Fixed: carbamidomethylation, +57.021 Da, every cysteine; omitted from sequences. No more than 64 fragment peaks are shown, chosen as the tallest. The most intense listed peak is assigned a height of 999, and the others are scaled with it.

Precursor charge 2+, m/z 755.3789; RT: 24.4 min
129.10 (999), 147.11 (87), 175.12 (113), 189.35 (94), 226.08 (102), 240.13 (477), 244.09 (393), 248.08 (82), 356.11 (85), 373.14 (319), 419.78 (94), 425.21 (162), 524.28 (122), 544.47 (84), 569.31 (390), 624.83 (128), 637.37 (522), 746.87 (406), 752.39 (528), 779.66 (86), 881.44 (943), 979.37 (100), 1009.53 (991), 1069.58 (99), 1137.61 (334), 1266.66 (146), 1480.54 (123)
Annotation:
y1+ +R	175.12
y3+ +YS	425.21
y4+ +V	524.28
y5+ +I	637.37
y6+ +D	752.39
y7+ +E	881.44
y8+ +K	1009.53
y9+ +K	1137.61
y9++	569.31
y10+ +E	1266.66
b2+ +NE	244.09
b3+ +E	373.14
y10-H2O++	624.83
b2-H2O+	226.08
b3-NH3+	356.11
precursor-NH3++	746.87
Sequence: NEEKKEDIVYSR
Match confidence: 0.99
Alternatives: none
PTMs: none
Share of listed intensity explained: 71%
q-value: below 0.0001
Organism: Mytilus edulis
Stretches of unproven order: N1-E2, Y10-S11

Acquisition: The specimen is from Mytilus edulis. The sample: material: digestive gland mitochondria; extract: phosphoprotein enrichment; treatment: hypoxia-reoxygenation (10 min anoxia, 15 min reoxygenation). Digestion protease: trypsin. Acquisition instrument: Q Exactive.